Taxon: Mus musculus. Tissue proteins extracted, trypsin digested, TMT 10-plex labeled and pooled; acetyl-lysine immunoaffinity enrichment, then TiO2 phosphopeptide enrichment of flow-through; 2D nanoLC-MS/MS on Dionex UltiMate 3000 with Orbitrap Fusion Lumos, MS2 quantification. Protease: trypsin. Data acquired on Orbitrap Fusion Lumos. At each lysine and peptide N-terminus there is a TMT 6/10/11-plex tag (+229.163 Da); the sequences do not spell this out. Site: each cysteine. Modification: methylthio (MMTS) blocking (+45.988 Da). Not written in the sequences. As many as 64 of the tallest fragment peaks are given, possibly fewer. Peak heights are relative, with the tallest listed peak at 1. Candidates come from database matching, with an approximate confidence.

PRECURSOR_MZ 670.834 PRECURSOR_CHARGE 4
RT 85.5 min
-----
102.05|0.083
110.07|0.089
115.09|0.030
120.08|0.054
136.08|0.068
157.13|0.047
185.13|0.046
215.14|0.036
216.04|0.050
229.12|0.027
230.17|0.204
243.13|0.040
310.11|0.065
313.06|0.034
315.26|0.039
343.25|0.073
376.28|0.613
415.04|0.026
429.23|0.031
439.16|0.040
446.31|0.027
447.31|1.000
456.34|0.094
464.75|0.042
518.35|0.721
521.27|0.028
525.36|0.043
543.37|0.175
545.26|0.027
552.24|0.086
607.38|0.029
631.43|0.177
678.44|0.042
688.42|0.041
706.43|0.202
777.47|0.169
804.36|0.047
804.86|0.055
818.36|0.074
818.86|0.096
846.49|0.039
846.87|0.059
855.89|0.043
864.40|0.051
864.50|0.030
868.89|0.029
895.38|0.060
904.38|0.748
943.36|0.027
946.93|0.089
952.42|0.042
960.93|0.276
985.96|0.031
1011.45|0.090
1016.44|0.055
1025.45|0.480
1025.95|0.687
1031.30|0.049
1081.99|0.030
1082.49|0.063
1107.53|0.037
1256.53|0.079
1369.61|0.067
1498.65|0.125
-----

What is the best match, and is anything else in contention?
1) LLSYASY(+79.97)CIEHGDLELAAK: secure

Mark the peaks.
447.31 (y2), 904.38 (b13^2+), 518.35 (y3), 1025.95 (b15^2+ 13C), 376.28 (y1), 1025.45 (b15^2+), 960.93 (b14^2+), 230.17 (tag ion), 706.43 (b4), 631.43 (y4), 543.37 (b3), 777.47 (b5), 1498.65 (b10), 818.86 (b11^2+ 13C), 456.34 (b2), 110.07 (imm. H), 102.05 (imm. E), 1256.53 (b8), 818.36 (b11^2+), 343.25 (b1), 136.08 (imm. Y), 1369.61 (b9), 310.11 (internal HGD), 1082.49 (b16^2+ 13C), 895.38 (b13-18^2+), 846.87 (b12^2+), 1016.44 (b15-18^2+), 216.04 (imm. Y(ph)), 157.13 (internal LA-28), 185.13 (internal LA), 525.36 (b3-18), 952.42 (y14^2+), 678.44 (a4), 688.42 (b4-18), 243.13 (internal IE), 439.16 (internal EHGD), 846.49 (b6-18), 315.26 (a1), 1107.53 (b7), 215.14 (internal IE-28), 864.50 (b6), 1081.99 (b16^2+), 229.12 (internal DL)